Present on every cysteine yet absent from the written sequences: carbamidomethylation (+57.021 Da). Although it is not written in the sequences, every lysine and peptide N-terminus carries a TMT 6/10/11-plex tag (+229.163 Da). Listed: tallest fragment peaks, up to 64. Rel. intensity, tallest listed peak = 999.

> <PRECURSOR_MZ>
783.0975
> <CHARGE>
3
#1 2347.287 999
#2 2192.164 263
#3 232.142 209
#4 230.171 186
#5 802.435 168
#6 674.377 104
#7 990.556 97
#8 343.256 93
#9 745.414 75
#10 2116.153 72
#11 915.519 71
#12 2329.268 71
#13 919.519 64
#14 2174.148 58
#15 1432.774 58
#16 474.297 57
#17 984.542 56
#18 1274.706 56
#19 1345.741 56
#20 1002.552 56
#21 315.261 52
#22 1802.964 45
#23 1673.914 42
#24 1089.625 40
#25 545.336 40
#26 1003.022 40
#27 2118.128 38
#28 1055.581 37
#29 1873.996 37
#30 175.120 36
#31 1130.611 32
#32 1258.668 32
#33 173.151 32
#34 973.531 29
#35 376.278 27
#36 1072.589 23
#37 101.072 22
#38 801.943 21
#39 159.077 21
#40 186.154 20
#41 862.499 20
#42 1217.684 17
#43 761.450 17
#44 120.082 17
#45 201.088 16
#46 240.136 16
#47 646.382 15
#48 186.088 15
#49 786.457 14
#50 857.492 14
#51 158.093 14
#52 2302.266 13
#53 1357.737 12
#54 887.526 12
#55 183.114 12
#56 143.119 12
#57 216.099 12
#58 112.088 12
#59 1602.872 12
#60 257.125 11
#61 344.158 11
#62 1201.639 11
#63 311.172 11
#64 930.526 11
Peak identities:
175.120 → y_1 +R
232.142 → y_2 +G
761.450 → y_5 +GKD
862.499 → y_6 +T
919.519 → y_7 +G
990.556 → y_8 +A
1089.625 → y_9 +V
1217.684 → y_10 +Q
1274.706 → y_11 +G
1345.741 → y_12 +A
1432.774 → y_13 +S
1602.872 → y_15 +GL
801.943 → y_15^2
1673.914 → y_16 +A
1802.964 → y_17 +E
1873.996 → y_18 +A
1003.022 → y_19^2 +M
343.256 → b_1 +L
474.297 → b_2 +M
545.336 → b_3 +A
674.377 → b_4 +E
745.414 → b_5 +A
802.435 → b_6 +G
915.519 → b_7 +L
1002.552 → b_8 +S
1130.611 → b_10 +AG
1258.668 → b_11 +Q
1357.737 → b_12 +V
2116.153 → b_18
158.093 → y_1-NH3
973.531 → y_8-NH3
1072.589 → y_9-NH3
984.542 → b_8-H2O
1055.581 → b_9-H2O
315.261 → a_1
646.382 → a_4
887.526 → a_7
2347.287 → p
159.077 → internal-SA
186.088 → internal-GQ
201.088 → internal-AE
216.099 → internal-SAG
257.125 → internal-AGQ
344.158 → internal-SAGQ
101.072 → imm(Q)
112.088 → imm(R-NH3)
230.171 → tag ion
Sequences that fit:
- LMAEAGLSAGQVAGTGKDGR [confident, 99%]
Mods: only the fixed ones | Elemental formula: C93[13C]8H173N27[15N]2O32S | Error: -1.0 ppm | Share of listed intensity explained: 83% | Bonds covered: 17 of 19 | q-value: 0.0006 | Taxon: Cupriavidus necator

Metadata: The origin of the sample is Cupriavidus necator H16. The sample: strain: H16; material: cells. Digestion enzyme: trypsin. Data acquired on Q Exactive. The software merged each recognised isotope cluster into one peak at charge 1.